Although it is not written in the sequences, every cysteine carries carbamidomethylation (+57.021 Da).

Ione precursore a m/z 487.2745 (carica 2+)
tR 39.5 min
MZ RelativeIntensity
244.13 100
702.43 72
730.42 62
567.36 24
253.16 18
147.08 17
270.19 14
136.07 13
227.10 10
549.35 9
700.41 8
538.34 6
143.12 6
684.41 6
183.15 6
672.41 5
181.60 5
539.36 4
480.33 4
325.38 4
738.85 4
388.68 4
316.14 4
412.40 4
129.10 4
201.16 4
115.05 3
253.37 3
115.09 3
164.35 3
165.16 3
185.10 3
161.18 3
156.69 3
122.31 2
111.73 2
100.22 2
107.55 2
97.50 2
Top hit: LRPLSYPQ
Probability correct: 99%
Molecular formula: C45H72N12O12 | Theoretical neutral mass: 972.5393 Da | Precursor error: -4.9 ppm | Backbone bonds with an ion: 5 of 7 | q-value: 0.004 | Precursor neutral mass: 972.534 Da | Specificity: one end was not made by the enzyme | Residues whose order the peaks leave open: L1-R2, P3-L4
Peak annotations:
147.08: y1
244.13: y2
270.19: b2
480.33: b4
567.36: b5
730.42: b6
227.10: y2-17
253.16: b2-17
549.35: b5-18
539.36: a5
702.43: a6
136.07: imm. Y

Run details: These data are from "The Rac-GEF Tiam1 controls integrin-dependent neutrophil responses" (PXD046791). The sample was sourced from Mus musculus. Sample details: material: neutrophils; treatment: fMLP; bait GST-Rac1-G15A; extract: GST-Rac1-G15A pull-down, high-pH reversed-phase fractions. Protein digestion was performed with trypsin. MS/MS on Orbitrap Fusion Lumos, fragmentation by HCD.